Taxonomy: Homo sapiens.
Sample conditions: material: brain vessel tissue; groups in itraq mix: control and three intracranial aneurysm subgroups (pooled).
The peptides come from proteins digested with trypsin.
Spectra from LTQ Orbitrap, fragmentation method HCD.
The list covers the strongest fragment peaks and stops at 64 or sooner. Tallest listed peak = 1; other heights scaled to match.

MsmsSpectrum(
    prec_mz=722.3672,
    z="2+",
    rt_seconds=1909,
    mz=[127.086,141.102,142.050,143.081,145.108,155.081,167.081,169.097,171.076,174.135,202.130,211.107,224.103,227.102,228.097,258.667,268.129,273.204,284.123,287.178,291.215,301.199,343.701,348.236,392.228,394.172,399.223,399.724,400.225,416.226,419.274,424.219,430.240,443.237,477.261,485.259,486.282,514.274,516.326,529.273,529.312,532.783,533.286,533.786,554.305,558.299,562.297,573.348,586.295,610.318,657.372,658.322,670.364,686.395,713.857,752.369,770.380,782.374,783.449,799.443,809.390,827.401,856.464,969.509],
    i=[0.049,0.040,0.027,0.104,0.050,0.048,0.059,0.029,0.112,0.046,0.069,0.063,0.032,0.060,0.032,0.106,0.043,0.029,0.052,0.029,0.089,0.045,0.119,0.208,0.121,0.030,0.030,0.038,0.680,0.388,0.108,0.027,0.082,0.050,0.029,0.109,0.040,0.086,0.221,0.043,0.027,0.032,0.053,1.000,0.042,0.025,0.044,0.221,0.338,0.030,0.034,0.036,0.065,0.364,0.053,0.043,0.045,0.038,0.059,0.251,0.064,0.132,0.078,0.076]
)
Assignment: (+144.10)-GVDLQENNPASR
Confidence in the match: high
Modifications: an iTRAQ 4-plex tag on the N-terminus | Chemical formula: C56[13C]3H98N19[15N]O22 | Calculated monoisotopic mass: 1442.7236 Da | Precursor error: -2.6 ppm | Share of listed intensity explained: 13% | Backbone bonds with an ion: 7 of 11 | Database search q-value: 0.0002 | From protein: Ras-related protein Rab-5C (RAB5C, P51148) | Neutral mass: 1442.720 Da
Fragment ions:
whole tag 145.108
a1 174.135
b1 202.130
a2 273.204
b2 301.199
b3 416.226
y4 430.240
b4 529.312
b5 657.372
y6 658.322
precursor-NH3++ 713.857